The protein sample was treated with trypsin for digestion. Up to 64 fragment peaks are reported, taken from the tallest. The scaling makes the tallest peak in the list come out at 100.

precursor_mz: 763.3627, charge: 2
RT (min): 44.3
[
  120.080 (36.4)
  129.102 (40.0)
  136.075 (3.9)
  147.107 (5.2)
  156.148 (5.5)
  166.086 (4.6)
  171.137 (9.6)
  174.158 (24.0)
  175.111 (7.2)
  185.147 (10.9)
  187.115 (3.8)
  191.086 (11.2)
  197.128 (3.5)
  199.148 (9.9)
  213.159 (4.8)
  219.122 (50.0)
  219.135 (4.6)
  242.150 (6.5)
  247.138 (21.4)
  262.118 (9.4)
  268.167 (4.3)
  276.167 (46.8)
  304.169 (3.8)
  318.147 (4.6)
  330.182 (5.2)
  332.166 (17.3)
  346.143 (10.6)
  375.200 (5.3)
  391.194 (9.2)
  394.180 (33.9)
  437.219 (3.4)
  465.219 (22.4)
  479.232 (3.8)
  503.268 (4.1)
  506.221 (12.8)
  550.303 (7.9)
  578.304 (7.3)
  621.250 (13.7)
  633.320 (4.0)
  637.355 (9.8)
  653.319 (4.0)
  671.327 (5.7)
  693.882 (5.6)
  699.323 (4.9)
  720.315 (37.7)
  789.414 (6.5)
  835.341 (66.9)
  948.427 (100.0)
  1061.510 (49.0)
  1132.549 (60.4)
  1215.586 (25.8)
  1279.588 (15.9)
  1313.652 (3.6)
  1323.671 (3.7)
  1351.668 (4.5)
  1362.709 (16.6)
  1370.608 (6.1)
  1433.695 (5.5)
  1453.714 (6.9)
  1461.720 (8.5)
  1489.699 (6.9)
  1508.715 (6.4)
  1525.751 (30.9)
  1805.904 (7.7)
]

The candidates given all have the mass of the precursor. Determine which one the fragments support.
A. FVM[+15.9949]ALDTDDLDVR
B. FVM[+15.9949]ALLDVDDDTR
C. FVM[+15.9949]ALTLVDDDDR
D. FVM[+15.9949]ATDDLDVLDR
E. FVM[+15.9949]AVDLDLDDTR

B
Per candidate, the matched b and y ions number 7 for A, 13 for B, 7 for C, 5 for D and 8 for E.

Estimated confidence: firm
Labelled peaks: 276.167 (y2) | 391.194 (y3) | 506.221 (y4) | 621.250 (y5) | 720.315 (y6) | 835.341 (y7) | 948.427 (y8) | 1061.510 (y9) | 1132.549 (y10) | 1279.588 (y11) | 394.180 (b3) | 465.219 (b4) | 578.304 (b5) | 1215.586 (y11-64) | 330.182 (b3-64) | 437.219 (a4) | 550.303 (a5) | 318.147 (internal VM[+15.9949]A) | 332.166 (internal M[+15.9949]AL) | 120.080 (imm(F))